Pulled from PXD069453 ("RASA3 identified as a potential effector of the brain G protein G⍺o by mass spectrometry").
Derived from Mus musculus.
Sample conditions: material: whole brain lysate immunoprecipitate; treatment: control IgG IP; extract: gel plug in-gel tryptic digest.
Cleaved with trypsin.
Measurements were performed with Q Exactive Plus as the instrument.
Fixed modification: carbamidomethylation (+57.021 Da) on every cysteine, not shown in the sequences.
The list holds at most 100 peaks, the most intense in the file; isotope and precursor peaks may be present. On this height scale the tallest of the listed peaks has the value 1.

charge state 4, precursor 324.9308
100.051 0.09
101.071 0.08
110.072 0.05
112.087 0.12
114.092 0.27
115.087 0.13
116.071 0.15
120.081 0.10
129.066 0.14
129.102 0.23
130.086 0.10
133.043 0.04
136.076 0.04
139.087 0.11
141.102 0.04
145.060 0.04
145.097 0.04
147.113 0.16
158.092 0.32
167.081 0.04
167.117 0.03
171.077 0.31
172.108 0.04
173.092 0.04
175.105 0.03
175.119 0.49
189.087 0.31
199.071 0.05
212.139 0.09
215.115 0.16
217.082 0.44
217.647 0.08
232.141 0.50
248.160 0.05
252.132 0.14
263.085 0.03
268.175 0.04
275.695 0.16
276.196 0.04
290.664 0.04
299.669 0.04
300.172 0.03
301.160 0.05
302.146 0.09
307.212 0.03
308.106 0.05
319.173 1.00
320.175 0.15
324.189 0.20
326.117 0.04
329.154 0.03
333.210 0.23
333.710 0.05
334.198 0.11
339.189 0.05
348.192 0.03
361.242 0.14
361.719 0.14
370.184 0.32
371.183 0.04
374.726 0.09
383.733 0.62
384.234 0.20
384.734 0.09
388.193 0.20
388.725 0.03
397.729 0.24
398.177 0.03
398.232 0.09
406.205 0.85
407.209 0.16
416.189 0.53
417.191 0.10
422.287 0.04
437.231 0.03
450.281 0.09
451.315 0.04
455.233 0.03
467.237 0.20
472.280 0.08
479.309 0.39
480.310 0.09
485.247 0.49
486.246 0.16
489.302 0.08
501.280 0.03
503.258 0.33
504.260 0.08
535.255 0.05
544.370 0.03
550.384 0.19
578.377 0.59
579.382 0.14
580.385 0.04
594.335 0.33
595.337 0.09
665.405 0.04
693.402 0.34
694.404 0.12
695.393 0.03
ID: TDKRPPVPSSGR
Confidence in the match: 0.99
Elemental formula: C54H93N19O18 | Matched intensity: 47% | Cleavages seen: 10 of 11 | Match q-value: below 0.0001 | Species: Mus musculus | Measured neutral mass: 1295.694 Da | Order not fixed by the main ion series: T1-D2
Annotated peaks: y1 = 175.119 | y2 = 232.141 | y3 = 319.173 | y4 = 406.205 | y5 = 503.258 | y5^2 = 252.132 | b2 = 217.082 | b3^2 = 173.092 | b4 = 501.280 | b5^2 = 299.669 | b6^2 = 348.192 | b7^2 = 397.729 | y1-17 = 158.092 | y2-17 = 215.115 | y3-18 = 301.160 | y3-17 = 302.146 | y4-18 = 388.193 | y5-18 = 485.247 | b2-18 = 199.071 | b5-18^2 = 290.664 | b6-18^2 = 339.189 | b7-18^2 = 388.725 | a2 = 189.087 | int. SG = 145.060 | int. RPPV = 450.281 | int. KRPP = 479.309 | R-17 immonium = 112.087 | b5^2 isotope = 300.172 | y3 isotope = 320.175 | b7^2 isotope = 398.232 | y4 isotope = 407.209 | int. KRPP isotope = 480.310 | y5-18 isotope = 486.246 | y5 isotope = 504.260